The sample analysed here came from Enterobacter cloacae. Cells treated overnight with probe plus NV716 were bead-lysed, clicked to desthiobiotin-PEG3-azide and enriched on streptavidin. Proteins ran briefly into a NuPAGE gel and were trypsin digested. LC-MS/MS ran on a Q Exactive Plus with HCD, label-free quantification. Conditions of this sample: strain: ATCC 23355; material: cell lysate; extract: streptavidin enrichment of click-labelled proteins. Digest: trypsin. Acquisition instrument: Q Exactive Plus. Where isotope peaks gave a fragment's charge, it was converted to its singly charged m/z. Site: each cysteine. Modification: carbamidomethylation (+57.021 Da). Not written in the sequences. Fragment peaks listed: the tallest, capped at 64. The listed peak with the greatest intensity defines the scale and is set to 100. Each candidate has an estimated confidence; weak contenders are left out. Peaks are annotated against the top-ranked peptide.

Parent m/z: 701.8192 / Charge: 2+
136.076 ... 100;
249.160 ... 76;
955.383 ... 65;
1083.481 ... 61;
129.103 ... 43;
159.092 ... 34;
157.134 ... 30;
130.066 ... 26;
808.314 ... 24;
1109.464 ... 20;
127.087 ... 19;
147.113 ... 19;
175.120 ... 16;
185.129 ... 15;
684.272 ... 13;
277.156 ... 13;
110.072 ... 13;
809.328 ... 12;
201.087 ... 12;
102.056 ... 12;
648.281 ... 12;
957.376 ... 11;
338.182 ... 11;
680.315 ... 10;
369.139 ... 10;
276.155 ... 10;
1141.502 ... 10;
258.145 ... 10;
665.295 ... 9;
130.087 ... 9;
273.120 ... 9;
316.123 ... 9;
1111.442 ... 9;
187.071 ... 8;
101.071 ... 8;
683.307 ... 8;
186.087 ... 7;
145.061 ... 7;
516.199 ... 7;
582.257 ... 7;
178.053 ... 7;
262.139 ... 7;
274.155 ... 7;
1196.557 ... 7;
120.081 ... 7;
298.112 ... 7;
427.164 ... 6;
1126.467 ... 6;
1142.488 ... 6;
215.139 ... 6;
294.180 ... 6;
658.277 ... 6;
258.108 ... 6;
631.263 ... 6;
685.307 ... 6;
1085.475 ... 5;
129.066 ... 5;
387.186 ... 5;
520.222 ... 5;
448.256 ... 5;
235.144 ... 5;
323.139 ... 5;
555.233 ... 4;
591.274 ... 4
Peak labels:
| m/z | ion |
|---|---|
| 101.071 | imm Q |
| 102.056 | imm E |
| 120.081 | imm F |
| 129.103 | y(1)-H2O |
| 130.087 | y(1)-NH3 |
| 136.076 | imm Y |
| 147.113 | y(1) |
| 249.160 | a(2) |
| 258.108 | int(QE) |
| 262.139 | y(2) |
| 277.156 | b(2) |
| 448.256 | b(3) |
| 520.222 | y(4) |
| 555.233 | y(8)-NH3 2+ |
| 631.263 | y(5)-NH3 |
| 648.281 | y(5) |
| 808.314 | y(6) |
| 955.383 | y(7) |
| 1109.464 | y(8)-NH3 |
| 1126.467 | y(8) |
| 1141.502 | b(8) |
Sequence: YIK[Carbamyl]FCQEEDK
Chance of being right: 0.80
Alternative assignments: [Carbamyl]-YIKFCQEEDK (0.10)
The doubt is over which residue is modified.